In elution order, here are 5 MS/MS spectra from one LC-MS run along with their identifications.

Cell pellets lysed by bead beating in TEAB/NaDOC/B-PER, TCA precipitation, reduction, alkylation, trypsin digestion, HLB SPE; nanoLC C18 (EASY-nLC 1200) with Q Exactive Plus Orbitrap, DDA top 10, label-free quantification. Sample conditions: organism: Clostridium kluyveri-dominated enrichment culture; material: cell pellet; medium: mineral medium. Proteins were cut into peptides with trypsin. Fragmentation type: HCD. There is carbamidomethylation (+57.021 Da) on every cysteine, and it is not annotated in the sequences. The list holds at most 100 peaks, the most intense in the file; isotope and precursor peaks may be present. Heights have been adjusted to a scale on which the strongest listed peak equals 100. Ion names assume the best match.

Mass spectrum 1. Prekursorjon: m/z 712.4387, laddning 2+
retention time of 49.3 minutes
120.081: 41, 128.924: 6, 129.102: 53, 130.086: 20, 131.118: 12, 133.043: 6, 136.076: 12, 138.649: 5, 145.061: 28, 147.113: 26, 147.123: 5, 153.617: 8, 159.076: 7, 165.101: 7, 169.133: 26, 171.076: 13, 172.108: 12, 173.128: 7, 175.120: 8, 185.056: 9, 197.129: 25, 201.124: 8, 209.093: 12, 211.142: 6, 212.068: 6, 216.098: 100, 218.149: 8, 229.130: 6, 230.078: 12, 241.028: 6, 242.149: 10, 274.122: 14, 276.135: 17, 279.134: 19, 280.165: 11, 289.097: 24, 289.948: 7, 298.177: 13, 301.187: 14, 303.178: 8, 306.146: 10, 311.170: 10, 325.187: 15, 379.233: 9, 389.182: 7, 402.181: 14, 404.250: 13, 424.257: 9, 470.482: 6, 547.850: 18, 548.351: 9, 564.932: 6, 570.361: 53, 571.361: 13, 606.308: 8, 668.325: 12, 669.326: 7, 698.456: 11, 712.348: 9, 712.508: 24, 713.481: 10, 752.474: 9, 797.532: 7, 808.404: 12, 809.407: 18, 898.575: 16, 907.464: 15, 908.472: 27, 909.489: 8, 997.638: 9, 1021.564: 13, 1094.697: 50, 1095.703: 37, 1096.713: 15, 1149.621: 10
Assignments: 147.11 y1, 570.36 y5, 698.46 y6, 797.53 y7, 898.58 y8, 997.64 y9, 1094.70 y10, 547.85 y10++, 145.06 b2, 216.10 b3, 129.10 y1-H2O, 130.09 y1-NH3, 311.17 b4-H2O, 242.15 internal-GAL, 280.17 internal-PVT-H2O, 298.18 internal-PVT, 325.19 internal-PVQ, 424.26 internal-PVQV, 548.35 y10++ isotope, 571.36 y5 isotope, 1095.70 y10 isotope, 1096.71 y10 2nd isotope
Proposed sequence: SGALPVTVKPVQVK isolated at M+1 (0.99)
Formula: C65H115N17O18; Cleavages seen: 9 of 13

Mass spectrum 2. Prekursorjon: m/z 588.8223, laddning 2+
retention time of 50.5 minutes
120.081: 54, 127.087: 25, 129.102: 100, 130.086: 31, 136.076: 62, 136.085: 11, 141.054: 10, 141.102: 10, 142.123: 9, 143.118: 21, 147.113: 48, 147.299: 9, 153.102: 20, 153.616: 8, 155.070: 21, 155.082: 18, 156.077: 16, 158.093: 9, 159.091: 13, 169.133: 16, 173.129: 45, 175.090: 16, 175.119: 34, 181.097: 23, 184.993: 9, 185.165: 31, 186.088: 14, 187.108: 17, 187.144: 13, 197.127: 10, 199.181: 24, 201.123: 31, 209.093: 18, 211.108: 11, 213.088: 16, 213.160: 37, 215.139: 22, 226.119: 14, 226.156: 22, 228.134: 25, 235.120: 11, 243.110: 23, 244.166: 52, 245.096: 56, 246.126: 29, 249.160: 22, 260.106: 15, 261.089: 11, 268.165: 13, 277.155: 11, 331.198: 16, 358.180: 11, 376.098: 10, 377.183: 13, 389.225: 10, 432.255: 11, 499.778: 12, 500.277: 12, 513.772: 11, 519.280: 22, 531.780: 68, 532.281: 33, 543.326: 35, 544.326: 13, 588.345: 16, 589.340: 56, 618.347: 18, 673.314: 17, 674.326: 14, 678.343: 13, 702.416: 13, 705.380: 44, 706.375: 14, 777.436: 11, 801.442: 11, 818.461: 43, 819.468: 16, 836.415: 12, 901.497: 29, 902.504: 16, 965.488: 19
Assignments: 147.11 y1, 244.17 y2, 331.20 y3, 519.28 y5, 618.35 y6, 705.38 y7, 818.46 y8, 531.78 y10++, 358.18 b3, 129.10 y1-H2O, 130.09 y1-NH3, 226.16 y2-H2O, 801.44 y8-NH3, 901.50 y9-CH4SO, 499.78 y10-CH4SO++, 500.28 y10-CH4SO++ isotope, 532.28 y10++ isotope, 819.47 y8 isotope, 902.50 y9-CH4SO isotope
Proposed sequence: IPM(+15.99)ISVSTSPK isolated at M+1 (0.99)
Formula: C51H90N12O17S; Cleavages seen: 8 of 10

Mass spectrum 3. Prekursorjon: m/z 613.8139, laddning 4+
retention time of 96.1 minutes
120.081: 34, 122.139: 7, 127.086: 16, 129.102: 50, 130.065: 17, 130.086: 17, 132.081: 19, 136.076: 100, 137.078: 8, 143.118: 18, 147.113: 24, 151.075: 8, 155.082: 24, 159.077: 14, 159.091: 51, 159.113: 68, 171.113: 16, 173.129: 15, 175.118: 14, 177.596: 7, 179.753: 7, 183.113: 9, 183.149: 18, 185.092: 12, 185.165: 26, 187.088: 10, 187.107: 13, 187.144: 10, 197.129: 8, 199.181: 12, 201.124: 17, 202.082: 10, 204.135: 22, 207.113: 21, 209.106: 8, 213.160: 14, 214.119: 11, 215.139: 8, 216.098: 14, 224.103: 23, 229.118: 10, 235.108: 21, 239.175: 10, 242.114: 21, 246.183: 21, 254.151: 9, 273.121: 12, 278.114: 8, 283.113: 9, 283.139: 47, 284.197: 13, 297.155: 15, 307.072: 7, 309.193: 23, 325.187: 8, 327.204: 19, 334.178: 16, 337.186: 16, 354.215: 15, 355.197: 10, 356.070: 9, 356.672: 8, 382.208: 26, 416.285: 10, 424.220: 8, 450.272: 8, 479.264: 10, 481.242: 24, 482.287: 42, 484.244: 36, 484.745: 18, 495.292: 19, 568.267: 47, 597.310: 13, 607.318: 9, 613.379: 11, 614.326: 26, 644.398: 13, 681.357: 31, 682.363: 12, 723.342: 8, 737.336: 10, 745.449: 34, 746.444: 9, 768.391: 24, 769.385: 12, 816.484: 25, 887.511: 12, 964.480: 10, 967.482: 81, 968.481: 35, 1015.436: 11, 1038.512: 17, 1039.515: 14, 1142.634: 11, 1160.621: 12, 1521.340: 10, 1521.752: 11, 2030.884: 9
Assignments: 147.11 y1, 204.14 y2, 424.22 y4, 481.24 y5, 568.27 y6, 681.36 y7, 229.12 b2, 607.32 b10++, 129.10 y1-H2O, 130.09 y1-NH3, 187.11 y2-NH3, 201.12 a2, 202.08 internal-SGG, 273.12 internal-NTG, 278.11 internal-GGY, 327.20 internal-LVN, 136.08 immonium Y, 159.09 immonium W, 137.08 immonium Y isotope, 682.36 y7 isotope
Proposed sequence: IDKHNTEVYLVNTGWLSGGYGK isolated at M+1 (0.90)
Formula: C111H167N29O34; Cleavages seen: 8 of 21

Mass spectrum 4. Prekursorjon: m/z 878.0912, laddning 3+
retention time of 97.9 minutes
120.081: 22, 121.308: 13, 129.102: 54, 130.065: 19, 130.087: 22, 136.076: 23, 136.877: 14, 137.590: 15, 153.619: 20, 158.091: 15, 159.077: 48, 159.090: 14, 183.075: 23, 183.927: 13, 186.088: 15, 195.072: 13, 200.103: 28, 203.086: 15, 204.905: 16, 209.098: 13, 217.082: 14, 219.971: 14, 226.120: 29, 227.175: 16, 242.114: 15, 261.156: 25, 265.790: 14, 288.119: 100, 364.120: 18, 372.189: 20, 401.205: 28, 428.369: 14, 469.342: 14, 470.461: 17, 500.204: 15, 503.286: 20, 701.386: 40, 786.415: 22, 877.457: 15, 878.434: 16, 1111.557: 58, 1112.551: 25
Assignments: 261.16 y2, 503.29 y4, 786.42 y6, 1111.56 y9, 159.08 b2, 288.12 b3, 401.21 b4, 129.10 y1-H2O, 130.09 y1-NH3, 372.19 y3-H2O, 158.09 internal-AN-CO, 186.09 internal-AN, 203.09 internal-AM, 227.18 internal-IL, 136.08 immonium Y, 159.09 immonium W, 1112.55 y9 isotope
Proposed sequence: TGEILAMANKPDYDPNNPWIENK isolated at M+2 (0.90)
Formula: C116H176N30O38S; Cleavages seen: 7 of 22

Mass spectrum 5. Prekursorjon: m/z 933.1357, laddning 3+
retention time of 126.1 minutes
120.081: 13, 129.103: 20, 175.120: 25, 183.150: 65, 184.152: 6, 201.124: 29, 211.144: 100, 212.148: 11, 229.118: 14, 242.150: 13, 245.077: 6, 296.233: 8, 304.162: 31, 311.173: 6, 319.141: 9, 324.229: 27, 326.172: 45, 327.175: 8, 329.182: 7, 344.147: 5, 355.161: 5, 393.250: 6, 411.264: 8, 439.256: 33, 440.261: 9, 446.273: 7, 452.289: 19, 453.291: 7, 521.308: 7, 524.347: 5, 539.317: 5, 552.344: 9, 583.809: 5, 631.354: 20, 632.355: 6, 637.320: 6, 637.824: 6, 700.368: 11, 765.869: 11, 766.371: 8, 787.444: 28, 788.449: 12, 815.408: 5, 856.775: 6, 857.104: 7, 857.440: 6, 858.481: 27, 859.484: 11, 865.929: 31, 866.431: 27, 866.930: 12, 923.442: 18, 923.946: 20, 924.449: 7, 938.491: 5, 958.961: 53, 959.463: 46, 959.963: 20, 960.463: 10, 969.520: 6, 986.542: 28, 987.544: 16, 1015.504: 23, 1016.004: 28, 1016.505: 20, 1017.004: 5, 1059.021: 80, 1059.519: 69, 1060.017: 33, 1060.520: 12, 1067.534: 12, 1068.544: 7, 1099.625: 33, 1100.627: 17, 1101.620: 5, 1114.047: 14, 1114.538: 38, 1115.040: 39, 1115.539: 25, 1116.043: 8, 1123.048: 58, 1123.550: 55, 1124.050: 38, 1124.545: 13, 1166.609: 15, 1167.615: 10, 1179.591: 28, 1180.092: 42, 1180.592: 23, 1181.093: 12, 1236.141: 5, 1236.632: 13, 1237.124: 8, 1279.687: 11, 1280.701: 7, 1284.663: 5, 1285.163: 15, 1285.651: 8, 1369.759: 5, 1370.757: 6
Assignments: 175.12 y1, 304.16 y2, 700.37 y6, 637.32 y11++, 765.87 y14++, 815.41 y15++, 865.93 y16++, 923.44 y17++, 958.96 y18++, 1015.50 y19++, 1059.02 y20++, 1123.05 y21++, 1179.59 y22++, 1236.14 y23++, 1284.66 y24++, 856.78 y24+++, 229.12 b2, 326.17 b3, 439.26 b4, 552.34 b5, 1114.05 y21-H2O++, 1114.54 y21-NH3++, 201.12 a2, 411.26 a4, 524.35 a5, 183.15 internal-LP-CO, 211.14 internal-LP, 242.15 internal-IQ, 311.17 internal-IQS-H2O, 324.23 internal-LPL, 329.18 internal-IQS, 440.26 internal-SRPV, 452.29 internal-PLIQ, 539.32 internal-PLIQS, 184.15 internal-LP-CO isotope, 212.15 internal-LP isotope, 327.18 b3 isotope, 453.29 internal-PLIQ isotope, 637.82 y11++ isotope, 766.37 y14++ isotope, 857.10 y24+++ isotope, 857.44 y24+++ 2nd isotope, 866.43 y16++ isotope, 866.93 y16++ 2nd isotope, 923.95 y17++ isotope, 924.45 y17++ 2nd isotope, 959.46 y18++ isotope, 959.96 y18++ 2nd isotope, 960.46 y18++ 3rd isotope, 1016.00 y19++ isotope, 1016.51 y19++ 2nd isotope, 1017.00 y19++ 3rd isotope, 1059.52 y20++ isotope, 1060.02 y20++ 2nd isotope, 1060.52 y20++ 3rd isotope, 1115.04 y21-NH3++ isotope, 1115.54 y21-NH3++ 2nd isotope, 1116.04 y21-NH3++ 3rd isotope, 1123.55 y21++ isotope, 1124.05 y21++ 2nd isotope, 1124.55 y21++ 3rd isotope, 1180.09 y22++ isotope, 1180.59 y22++ 2nd isotope, 1181.09 y22++ 3rd isotope, 1236.63 y23++ isotope, 1237.12 y23++ 2nd isotope, 1285.16 y24++ isotope
Proposed sequence: DLPLIQSLADTVGAELGCSRPVAEER isolated at M+1 (0.90)
Formula: C118H198N34O42S; Cleavages seen: 15 of 25